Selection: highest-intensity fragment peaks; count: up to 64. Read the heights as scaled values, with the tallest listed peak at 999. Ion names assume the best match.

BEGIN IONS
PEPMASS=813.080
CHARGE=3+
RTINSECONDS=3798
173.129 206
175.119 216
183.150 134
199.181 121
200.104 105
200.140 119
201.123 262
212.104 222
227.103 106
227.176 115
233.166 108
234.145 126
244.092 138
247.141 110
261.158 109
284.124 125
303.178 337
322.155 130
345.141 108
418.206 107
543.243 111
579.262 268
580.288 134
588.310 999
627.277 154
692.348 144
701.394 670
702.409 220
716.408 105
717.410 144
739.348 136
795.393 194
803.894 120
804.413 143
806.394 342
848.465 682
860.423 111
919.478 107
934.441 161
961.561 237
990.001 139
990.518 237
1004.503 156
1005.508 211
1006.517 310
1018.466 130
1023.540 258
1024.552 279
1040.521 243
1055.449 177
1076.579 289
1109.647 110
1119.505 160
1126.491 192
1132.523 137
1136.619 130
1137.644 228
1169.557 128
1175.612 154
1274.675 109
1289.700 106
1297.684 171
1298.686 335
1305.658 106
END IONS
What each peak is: {"y1 +R": 175.119, "y3 +AG": 303.178, "y4 +D": 418.206, "y6 +GL": 588.310, "y7 +I": 701.394, "y8 +F": 848.465, "y9 +L": 961.561, "y10 +D": 1076.579, "y12 +TQ": 1305.658, "y18(2+)": 990.001, "y19(2+) +T": 1040.521, "b9": 934.441, "b11 +PT": 1132.523, "b15(2+)": 795.393, "b3-H2O": 212.104, "int(DAG)": 244.092, "int(TQD)": 345.141, "int(PTTQD)": 543.243}
ID: ASAQTGFRN[+0.9840]PTTQDLFIGLDAGR, 95%
Formula: C105H165N31O36 | Share of listed intensity explained: 40% | Order not fixed by the main ion series: A1-Q4, G6-N9, P10-T11, T12-Q13, G18-L19, A21-G22

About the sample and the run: The specimen is from Maribacter sp. MAR_2009_72. The study asks how particle-associated Maribacter strains degrade laminarin without a canonical polysaccharide utilization locus. Maribacter sp. MAR_2009_72 was grown on limiting casamino acids alone or with added laminarin, glucose or galactose, in triplicate cultures, and whole-cell proteomes were compared. Sample details: strain: MAR_2009_72 (DSM 29384); material: cells; medium: HaHa_100V with 0.3 g/L casamino acids; treatment: galactose; dose: 2 g/L; time: harvest at OD600 0.25. The protease here was trypsin. Instrument: Q Exactive HF, HCD.